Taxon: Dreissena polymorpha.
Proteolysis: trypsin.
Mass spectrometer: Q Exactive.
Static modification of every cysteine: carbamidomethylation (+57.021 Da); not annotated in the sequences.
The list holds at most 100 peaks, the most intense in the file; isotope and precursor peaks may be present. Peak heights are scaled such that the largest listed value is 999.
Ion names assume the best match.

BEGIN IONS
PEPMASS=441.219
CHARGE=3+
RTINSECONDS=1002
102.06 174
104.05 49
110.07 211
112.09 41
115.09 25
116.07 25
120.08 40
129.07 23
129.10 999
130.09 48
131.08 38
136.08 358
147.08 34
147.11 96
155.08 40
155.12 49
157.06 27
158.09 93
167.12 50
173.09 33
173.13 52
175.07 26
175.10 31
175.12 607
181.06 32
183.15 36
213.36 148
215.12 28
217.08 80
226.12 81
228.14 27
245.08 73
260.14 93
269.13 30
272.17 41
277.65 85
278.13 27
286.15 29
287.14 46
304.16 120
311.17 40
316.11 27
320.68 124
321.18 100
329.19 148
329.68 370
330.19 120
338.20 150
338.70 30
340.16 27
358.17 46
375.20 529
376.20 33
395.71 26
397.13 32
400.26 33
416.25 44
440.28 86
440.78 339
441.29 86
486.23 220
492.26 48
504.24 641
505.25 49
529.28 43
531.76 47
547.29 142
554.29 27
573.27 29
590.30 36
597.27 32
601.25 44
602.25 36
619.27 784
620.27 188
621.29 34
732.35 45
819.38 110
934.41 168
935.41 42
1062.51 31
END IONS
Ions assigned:
102.06  imm E
104.05  imm M
112.09  imm R-NH3
158.09  y1-NH3
175.12  y1
217.08  int. DE-CO
245.08  int. DE
260.14  b2
286.15  y2-H2O
287.14  y2-NH3
304.16  y2
358.17  y3-NH3
375.20  y3
486.23  b4-NH3
504.24  y4
505.25  y4 M+1
531.76  y9++
573.27  b5-NH3
590.30  b5
597.27  y10++
601.25  y5-H2O
602.25  y5-H2O M+1
619.27  y5
620.27  y5 M+1
732.35  y6
819.38  y7
934.41  y8
935.41  y8 M+1
1062.51  y9
Sequence: KMKDSLDEAER
Chance of being right: 0.99
Modifications: none | Backbone bonds with an ion: 10 of 10 | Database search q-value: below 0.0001 | Precursor neutral mass: 1320.635 Da | Stretches of unproven order: none